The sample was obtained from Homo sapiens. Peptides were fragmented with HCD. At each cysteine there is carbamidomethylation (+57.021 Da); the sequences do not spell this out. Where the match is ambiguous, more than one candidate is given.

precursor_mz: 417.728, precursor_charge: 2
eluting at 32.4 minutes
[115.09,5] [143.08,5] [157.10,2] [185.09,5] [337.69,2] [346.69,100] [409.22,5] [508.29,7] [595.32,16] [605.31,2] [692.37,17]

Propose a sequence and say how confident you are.
AAPSVFSR, probability 99%

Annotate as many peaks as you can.
y3 +FSR = 409.22; y4 +V = 508.29; y5 +S = 595.32; y6 +P = 692.37; y6(2+) = 346.69; b2 +AA = 143.08; y6-18(2+) = 337.69; a2 = 115.09; PS-28 internal = 157.10; PS internal = 185.09

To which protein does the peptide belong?
Musculoskeletal embryonic nuclear protein 1 (MUSTN1, Q8IVN3), residues 53 to 60.

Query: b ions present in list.
b2.

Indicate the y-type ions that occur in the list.
y3, y4, y5 and y6.